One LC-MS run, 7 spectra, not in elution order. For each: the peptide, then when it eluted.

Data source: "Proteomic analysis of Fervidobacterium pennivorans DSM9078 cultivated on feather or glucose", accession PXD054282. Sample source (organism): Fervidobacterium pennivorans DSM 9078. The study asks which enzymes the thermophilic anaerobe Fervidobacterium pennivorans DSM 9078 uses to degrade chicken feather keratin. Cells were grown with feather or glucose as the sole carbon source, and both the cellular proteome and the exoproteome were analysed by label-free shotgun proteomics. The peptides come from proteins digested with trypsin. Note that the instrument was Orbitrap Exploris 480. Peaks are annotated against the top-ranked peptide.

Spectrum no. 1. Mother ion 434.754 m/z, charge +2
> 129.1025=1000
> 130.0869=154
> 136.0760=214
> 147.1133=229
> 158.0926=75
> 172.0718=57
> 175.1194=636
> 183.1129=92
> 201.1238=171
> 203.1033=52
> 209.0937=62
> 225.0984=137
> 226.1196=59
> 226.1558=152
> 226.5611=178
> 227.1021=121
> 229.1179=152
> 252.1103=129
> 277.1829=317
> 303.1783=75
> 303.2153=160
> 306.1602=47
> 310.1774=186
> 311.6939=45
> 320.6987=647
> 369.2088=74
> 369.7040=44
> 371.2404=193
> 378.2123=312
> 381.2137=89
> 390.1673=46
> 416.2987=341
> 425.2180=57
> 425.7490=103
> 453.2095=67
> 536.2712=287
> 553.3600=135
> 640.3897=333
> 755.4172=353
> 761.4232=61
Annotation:
y1-NH3+ 158.09
y1+ 175.12
a2+ 201.12
internal SH 225.10
b2+ 229.12
y4++ 277.18
y2+ 303.22
y5-H2O++ 311.69
y5++ 320.70
y6-H2O++ 369.21
y6++ 378.21
y3+ 416.30
a4+ 425.22
prec-H2O++ 425.75
b4+ 453.21
y4+ 553.36
y5+ 640.39
y6+ 755.42
Putative IDs:
- LDSHLKR [99%]
Elution time: 12.8 minutes

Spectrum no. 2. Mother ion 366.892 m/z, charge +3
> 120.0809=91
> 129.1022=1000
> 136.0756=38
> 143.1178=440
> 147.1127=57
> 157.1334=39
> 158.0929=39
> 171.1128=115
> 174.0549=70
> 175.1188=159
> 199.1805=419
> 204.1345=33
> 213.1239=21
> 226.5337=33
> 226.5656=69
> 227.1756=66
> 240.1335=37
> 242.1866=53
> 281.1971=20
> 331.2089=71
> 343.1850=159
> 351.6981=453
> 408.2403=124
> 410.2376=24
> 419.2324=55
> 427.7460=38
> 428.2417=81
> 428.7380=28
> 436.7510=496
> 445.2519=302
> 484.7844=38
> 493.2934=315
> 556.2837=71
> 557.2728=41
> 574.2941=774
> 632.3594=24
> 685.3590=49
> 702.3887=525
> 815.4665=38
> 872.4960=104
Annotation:
internal LG-CO 143.12
y1-NH3+ 158.09
internal LG 171.11
y1+ 175.12
a2+ 199.18
b2+ 227.18
internal LK 242.19
y3+ 331.21
y6-NH3++ 343.19
y6++ 351.70
y7++ 408.24
y8-H2O++ 427.75
y8-NH3++ 428.24
y8++ 436.75
y4+ 445.25
y9-NH3++ 484.78
y9++ 493.29
y5-H2O+ 556.28
y5-NH3+ 557.27
y5+ 574.29
y6-NH3+ 685.36
y6+ 702.39
y7+ 815.47
y8+ 872.50
Putative IDs:
- ILGLKENGVR [99%]
Elution time: 34.0 minutes

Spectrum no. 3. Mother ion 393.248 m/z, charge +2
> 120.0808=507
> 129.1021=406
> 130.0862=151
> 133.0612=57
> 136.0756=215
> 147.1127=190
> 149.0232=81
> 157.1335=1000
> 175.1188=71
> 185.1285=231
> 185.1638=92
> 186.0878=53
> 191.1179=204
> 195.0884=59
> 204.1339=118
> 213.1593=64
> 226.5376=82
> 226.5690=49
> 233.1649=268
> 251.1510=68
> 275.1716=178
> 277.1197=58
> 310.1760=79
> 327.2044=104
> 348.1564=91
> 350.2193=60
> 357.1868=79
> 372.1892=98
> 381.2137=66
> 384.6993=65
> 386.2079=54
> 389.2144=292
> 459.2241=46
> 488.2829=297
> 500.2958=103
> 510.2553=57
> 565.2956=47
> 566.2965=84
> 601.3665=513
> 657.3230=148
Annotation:
y1-H2O+ 129.10
y1-NH3+ 130.09
y1+ 147.11
a2+ 157.13
b2+ 185.13
internal IV-CO 185.16
internal NA 186.09
y2+ 204.13
internal IV 213.16
y3+ 275.17
internal IVN 327.20
y4-NH3+ 372.19
y4+ 389.21
y5+ 488.28
y6+ 601.37
Putative IDs:
- AIIVNAGK [99%]
Elution time: 24.7 minutes

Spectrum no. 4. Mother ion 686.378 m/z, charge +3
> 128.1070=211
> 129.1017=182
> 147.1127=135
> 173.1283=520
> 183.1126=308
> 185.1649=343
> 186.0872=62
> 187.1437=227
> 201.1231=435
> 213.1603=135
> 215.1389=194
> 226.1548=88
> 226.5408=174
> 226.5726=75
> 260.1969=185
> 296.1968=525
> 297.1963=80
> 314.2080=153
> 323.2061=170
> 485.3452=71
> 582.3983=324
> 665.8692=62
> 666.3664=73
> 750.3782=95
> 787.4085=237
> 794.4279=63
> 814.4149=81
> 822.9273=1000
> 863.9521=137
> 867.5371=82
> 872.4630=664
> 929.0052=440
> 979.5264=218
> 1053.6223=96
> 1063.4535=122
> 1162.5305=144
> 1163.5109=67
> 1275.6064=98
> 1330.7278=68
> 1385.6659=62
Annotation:
y1-H2O+ 129.10
y1+ 147.11
a2+ 173.13
b2-H2O+ 183.11
internal LV-CO 185.16
internal AN 186.09
internal TL-CO 187.14
b2+ 201.12
internal LV 213.16
internal TL 215.14
internal PK 226.15
y2+ 260.20
b3-H2O+ 296.20
b3+ 314.21
internal PPK 323.21
y4+ 485.35
y5+ 582.40
y10++ 665.87
y10++ iso1 666.37
y12++ 787.41
y13-NH3++ 814.41
y13++ 822.93
y14-NH3++ 863.95
y7+ 867.54
y14++ 872.46
y15++ 929.01
y16++ 979.53
y8+ 1053.62
y10+ 1330.73
Putative IDs:
- VTLVANENYWREPPKLK [99%]
Elution time: 57.0 minutes

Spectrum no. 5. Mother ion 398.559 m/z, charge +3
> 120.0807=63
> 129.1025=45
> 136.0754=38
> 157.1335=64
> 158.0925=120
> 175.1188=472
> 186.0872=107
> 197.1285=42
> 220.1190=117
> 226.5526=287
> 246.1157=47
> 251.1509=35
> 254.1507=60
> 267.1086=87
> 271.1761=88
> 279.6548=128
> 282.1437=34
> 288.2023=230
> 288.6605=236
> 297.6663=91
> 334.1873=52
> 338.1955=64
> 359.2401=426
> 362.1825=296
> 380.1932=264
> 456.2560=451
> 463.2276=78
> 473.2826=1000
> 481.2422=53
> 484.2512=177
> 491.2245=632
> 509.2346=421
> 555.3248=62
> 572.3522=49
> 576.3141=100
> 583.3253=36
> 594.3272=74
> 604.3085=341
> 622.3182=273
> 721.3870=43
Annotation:
y1-NH3+ 158.09
y1+ 175.12
internal NA 186.09
b4-H2O++ 246.12
internal LH 251.15
internal HE 267.11
y2-NH3+ 271.18
y2+ 288.20
y3+ 359.24
b3-H2O+ 362.18
b3+ 380.19
y4-NH3+ 456.26
y4+ 473.28
a4+ 481.24
b4-H2O+ 491.22
b4+ 509.23
y5-NH3+ 555.32
y5+ 572.35
a5+ 594.33
b5-H2O+ 604.31
b5+ 622.32
b6+ 721.39
Putative IDs:
- ELHELVNAIR [99%]
Elution time: 46.3 minutes

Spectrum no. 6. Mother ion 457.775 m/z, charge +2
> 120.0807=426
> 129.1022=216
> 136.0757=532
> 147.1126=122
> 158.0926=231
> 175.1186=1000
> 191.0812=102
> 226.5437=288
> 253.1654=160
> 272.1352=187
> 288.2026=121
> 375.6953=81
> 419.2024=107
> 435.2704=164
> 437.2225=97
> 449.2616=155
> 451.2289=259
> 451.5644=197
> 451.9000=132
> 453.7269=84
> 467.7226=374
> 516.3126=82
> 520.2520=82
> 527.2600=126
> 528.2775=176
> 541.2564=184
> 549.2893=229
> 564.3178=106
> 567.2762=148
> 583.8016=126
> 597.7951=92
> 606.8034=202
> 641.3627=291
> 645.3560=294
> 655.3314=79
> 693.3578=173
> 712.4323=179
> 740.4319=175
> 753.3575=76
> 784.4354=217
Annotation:
y1-NH3+ 158.09
y1+ 175.12
b2-NH3+ 253.17
prec-NH3++ 449.26
y4+ 516.31
b4+ 528.28
b5+ 641.36
y5+ 645.36
a6+ 712.43
b6+ 740.43
Putative IDs:
- RIEELVR [98%]
Likely also present: RDFTREEFLR, 3+, precursor 456.91. Ions: b2+ 272.14, y2+ 288.20, b3+ 419.20, y3+ 435.27, b4+ 520.25, y4+ 564.32, y5+ 693.36
Elution time: 36.4 minutes

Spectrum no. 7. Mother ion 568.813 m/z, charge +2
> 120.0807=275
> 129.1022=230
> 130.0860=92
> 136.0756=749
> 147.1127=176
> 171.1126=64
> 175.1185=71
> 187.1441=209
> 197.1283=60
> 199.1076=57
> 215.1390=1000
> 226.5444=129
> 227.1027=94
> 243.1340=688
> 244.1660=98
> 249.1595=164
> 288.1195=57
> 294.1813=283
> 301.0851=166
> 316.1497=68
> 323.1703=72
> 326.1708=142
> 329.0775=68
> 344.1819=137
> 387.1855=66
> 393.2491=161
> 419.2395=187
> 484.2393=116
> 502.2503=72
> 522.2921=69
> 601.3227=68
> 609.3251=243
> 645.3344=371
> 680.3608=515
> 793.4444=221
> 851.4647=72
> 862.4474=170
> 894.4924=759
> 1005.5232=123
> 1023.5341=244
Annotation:
imm. F 120.08
y1-H2O+ 129.10
y1-NH3+ 130.09
y1+ 147.11
a2+ 215.14
b2+ 243.13
internal ASE 288.12
y2+ 294.18
internal SEV 316.15
b3-H2O+ 326.17
b3+ 344.18
internal ASEV 387.19
y3+ 393.25
y4+ 522.29
y5+ 609.33
y6+ 680.36
y7+ 793.44
y8+ 894.49
y9-H2O+ 1005.52
y9+ 1023.53
Putative IDs:
- IETLASEVFK [99%]
Elution time: 68.3 minutes